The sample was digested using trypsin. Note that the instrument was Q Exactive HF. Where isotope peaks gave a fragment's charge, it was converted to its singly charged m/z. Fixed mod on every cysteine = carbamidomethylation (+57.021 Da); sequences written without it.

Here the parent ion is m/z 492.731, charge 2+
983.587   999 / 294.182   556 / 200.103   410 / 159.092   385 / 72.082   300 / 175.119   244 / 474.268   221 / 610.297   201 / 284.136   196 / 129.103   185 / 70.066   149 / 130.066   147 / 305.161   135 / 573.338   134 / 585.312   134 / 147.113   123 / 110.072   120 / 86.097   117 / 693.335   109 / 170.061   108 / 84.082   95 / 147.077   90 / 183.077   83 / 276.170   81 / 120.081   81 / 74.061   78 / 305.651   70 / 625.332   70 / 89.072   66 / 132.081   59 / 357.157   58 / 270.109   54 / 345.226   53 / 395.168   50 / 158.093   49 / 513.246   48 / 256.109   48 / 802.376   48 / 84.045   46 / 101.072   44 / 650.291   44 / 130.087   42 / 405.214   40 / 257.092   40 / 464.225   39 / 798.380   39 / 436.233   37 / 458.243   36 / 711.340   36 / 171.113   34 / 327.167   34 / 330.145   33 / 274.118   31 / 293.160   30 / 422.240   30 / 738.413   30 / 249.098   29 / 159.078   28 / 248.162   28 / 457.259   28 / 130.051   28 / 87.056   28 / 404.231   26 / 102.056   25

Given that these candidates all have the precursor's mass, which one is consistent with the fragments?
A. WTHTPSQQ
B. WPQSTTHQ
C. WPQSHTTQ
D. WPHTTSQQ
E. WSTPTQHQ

(E)
Ion matches (b and y): 2 for A, 3 for B, 3 for C, 3 for D and 8 for E.

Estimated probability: 99%
What each peak is: 70.066 -> immonium P; 74.061 -> immonium T; 84.045 -> immonium Q-NH3; 101.072 -> immonium Q; 110.072 -> immonium H; 130.051 -> y1-NH3; 147.077 -> y1; 159.092 -> immonium W; 256.109 -> b2-H2O; 274.118 -> b2; 284.136 -> y2; 305.651 -> y5++; 327.167 -> int PTQ; 357.157 -> b3-H2O; 395.168 -> y3-NH3; 464.225 -> int PTQH; 513.246 -> y4; 610.297 -> y5; 693.335 -> y6-H2O; 711.340 -> y6; 798.380 -> y7